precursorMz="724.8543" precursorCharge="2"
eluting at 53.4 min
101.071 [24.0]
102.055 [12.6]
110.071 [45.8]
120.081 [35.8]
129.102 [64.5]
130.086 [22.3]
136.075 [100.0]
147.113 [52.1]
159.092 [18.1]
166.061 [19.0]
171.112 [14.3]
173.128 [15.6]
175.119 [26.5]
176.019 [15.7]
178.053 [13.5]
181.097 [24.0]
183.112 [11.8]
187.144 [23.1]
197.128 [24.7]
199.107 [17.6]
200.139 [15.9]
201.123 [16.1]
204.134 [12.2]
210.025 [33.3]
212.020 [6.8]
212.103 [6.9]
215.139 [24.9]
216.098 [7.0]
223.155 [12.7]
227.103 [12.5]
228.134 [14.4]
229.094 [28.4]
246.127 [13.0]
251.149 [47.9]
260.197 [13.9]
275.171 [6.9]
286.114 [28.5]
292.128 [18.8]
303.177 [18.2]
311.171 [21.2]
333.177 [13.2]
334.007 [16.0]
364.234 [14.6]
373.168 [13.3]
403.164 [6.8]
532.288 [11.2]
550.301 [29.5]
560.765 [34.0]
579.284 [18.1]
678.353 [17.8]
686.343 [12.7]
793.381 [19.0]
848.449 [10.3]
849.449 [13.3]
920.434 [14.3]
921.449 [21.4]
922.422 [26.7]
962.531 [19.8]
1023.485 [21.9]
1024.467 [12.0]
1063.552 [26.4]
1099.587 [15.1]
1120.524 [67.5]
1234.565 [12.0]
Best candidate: LTNPTEDVFEQR
Posterior probability: 99%
Formula: C62H97N17O23
Mass error: -0.2 ppm
Explained intensity: 29%
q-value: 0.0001
Observed mass: 1447.694 Da
Residues whose order the peaks leave open: L1-T2, P4-T5, F9-E10
Fragment matches:
m/z 175.119: y1
m/z 303.177: y2
m/z 579.284: y4
m/z 678.353: y5
m/z 793.381: y6
m/z 922.422: y7
m/z 1120.524: y9
m/z 560.765: y9^2
m/z 1234.565: y10
m/z 215.139: b2
m/z 197.128: b2-H2O
m/z 311.171: b3-H2O
m/z 187.144: a2
m/z 101.071: immonium Q
m/z 102.055: immonium E
m/z 120.081: immonium F

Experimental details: Digestion was done with trypsin. Instrument | Q Exactive HF.